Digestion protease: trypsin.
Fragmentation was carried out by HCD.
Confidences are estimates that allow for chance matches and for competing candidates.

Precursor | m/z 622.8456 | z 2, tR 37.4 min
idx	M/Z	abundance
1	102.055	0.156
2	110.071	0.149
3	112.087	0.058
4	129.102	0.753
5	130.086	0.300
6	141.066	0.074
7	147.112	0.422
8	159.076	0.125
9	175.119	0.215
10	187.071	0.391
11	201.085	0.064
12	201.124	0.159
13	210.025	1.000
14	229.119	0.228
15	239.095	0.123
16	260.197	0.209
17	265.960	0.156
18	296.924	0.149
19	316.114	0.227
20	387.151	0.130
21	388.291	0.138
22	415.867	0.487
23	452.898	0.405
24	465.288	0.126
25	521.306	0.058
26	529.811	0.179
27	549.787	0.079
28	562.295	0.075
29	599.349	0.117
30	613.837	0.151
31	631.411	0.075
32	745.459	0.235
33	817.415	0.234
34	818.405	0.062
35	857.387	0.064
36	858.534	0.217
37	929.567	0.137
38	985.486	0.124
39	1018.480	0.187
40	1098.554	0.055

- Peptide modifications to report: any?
  None to report.

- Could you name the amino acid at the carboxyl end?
  Lysine, K.

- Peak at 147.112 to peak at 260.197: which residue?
  The observed gap, 113.085, agrees with the residue mass of leucine or isoleucine (L/I), 113.084.

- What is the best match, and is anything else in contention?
  1. ADEALNKDKIK [99%]

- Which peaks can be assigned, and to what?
  102.06 (imm E) | 129.10 (y1-H2O) | 130.09 (y1-NH3) | 147.11 (y1) | 159.08 (a2) | 187.07 (b2) | 201.09 (int EA) | 260.20 (y2) | 316.11 (b3) | 387.15 (b4) | 388.29 (y3) | 465.29 (y8++) | 521.31 (y9-NH3++) | 529.81 (y9++) | 549.79 (b10++) | 613.84 (prec-H2O++) | 631.41 (y5) | 745.46 (y6) | 857.39 (b8) | 858.53 (y7) | 929.57 (y8) | 985.49 (b9)

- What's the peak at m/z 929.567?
  m/z 929.567 is labelled y8, which refers to the last 8 residues (ALNKDKIK), charge 1+.

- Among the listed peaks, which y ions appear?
  y1, y2, y3, y5, y6, y7, y8 and y9.

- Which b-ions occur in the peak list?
  b2, b3, b4, b8, b9 and b10.